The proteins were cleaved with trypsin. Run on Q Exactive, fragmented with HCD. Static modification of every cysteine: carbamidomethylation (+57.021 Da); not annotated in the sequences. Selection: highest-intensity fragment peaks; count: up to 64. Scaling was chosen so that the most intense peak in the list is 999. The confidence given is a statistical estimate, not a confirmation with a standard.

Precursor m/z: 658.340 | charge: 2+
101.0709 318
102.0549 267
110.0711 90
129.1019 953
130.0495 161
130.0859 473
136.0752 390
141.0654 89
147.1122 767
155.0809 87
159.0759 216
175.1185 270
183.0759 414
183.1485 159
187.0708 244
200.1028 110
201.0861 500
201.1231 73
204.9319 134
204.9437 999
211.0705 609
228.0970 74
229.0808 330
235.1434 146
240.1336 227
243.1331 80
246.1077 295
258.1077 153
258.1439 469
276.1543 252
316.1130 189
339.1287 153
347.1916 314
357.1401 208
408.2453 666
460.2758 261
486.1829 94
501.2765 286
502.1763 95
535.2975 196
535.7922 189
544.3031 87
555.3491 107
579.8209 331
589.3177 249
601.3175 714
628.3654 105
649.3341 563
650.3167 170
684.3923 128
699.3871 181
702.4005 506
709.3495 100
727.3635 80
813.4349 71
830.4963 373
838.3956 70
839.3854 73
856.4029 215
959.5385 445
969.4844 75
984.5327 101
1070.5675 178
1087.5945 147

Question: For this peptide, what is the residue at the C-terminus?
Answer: Lysine (K).

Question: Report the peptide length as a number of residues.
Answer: Residue count: 11.

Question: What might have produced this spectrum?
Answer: [+42.0106]-DAQEKLELAEK
Match probability: 85%
Not ruled out: anything else, 15%

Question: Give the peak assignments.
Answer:
101.07 → immonium Q
102.05 → immonium E
129.10 → y1-H2O
130.05 → a1
130.09 → y1-NH3
147.11 → y1
200.10 → internal AQ
201.09 → a2
211.07 → b2-H2O
229.08 → b2
243.13 → internal LE
258.11 → internal QE
258.14 → y2-H2O
276.15 → y2
339.13 → b3-H2O
347.19 → y3
357.14 → b3
460.28 → y4
486.18 → b4
535.30 → y9-H2O²⁺
535.79 → y9-NH3²⁺
544.30 → y9²⁺
579.82 → y10²⁺
589.32 → y5
649.33 → p-H2O²⁺
684.39 → y6-H2O
702.40 → y6
709.35 → b6-H2O
727.36 → b6
830.50 → y7
838.40 → b7-H2O
856.40 → b7
959.54 → y8
969.48 → b8
1070.57 → y9-NH3
1087.59 → y9

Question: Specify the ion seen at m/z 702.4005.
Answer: m/z 702.4005 is labelled y6, which refers to the last 6 residues (LELAEK), charge 1+.

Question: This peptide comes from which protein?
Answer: Tropomyosin alpha-3 chain (Tpm3, P21107), residues 67 to 77; the same sequence is also encoded elsewhere (other genes: 1).